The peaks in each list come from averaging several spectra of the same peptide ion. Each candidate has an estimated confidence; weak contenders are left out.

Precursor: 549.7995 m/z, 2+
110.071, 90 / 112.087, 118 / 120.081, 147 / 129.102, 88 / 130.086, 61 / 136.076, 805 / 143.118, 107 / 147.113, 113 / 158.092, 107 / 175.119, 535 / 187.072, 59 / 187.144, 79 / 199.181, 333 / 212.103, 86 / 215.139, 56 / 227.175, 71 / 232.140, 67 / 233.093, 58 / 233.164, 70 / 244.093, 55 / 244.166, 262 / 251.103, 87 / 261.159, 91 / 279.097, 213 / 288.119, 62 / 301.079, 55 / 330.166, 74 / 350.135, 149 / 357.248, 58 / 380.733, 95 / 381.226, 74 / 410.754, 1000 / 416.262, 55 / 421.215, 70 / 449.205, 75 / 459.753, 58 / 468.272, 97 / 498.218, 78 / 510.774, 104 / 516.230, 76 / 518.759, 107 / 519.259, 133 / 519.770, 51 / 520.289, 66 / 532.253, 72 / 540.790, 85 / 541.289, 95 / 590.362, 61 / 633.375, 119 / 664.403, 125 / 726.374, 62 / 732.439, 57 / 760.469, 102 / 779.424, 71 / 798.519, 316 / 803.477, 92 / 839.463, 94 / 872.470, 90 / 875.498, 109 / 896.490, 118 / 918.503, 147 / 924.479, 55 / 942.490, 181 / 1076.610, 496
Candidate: YDAVLVAIGR with a sodium ion in place of a proton (+21.982 Da) (unlocalised) (prob. 99%)
Identified fragments:
110.071, 90 [n/a] / 112.087, 118 [R-NH3 immonium] / 120.081, 147 [n/a] / 129.102, 88 [n/a] / 130.086, 61 [n/a] / 136.076, 805 [Y immonium] / 143.118, 107 [n/a] / 147.113, 113 [n/a] / 158.092, 107 [y1-NH3] / 175.119, 535 [y1] / 187.072, 59 [n/a] / 187.144, 79 [n/a] / 199.181, 333 [n/a] / 212.103, 86 [n/a] / 215.139, 56 [n/a] / 227.175, 71 [n/a] / 232.140, 67 [y2] / 233.093, 58 [n/a] / 233.164, 70 [n/a] / 244.093, 55 [n/a] / 244.166, 262 [n/a] / 251.103, 87 [n/a] / 261.159, 91 [n/a] / 279.097, 213 [n/a] / 288.119, 62 [n/a] / 301.079, 55 [b2] / 330.166, 74 [n/a] / 350.135, 149 [n/a] / 357.248, 58 [n/a] / 380.733, 95 [n/a] / 381.226, 74 [n/a] / 410.754, 1000 [n/a] / 416.262, 55 [y4] / 421.215, 70 [n/a] / 449.205, 75 [n/a] / 459.753, 58 [y9-NH3^2+] / 468.272, 97 [y9^2+] / 498.218, 78 [n/a] / 510.774, 104 [n/a] / 516.230, 76 [n/a] / 518.759, 107 [n/a] / 519.259, 133 [n/a] / 519.770, 51 [n/a] / 520.289, 66 [n/a] / 532.253, 72 [n/a] / 540.790, 85 [precursor-H2O^2+] / 541.289, 95 [precursor-NH3^2+] / 590.362, 61 [n/a] / 633.375, 119 [n/a] / 664.403, 125 [n/a] / 726.374, 62 [n/a] / 732.439, 57 [n/a] / 760.469, 102 [n/a] / 779.424, 71 [n/a] / 798.519, 316 [y8] / 803.477, 92 [n/a] / 839.463, 94 [n/a] / 872.470, 90 [n/a] / 875.498, 109 [n/a] / 896.490, 118 [a9] / 918.503, 147 [y9-NH3] / 924.479, 55 [b9] / 942.490, 181 [n/a] / 1076.610, 496 [n/a]

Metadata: The sample material stems from Escherichia coli. Precursors were fragmented using HCD.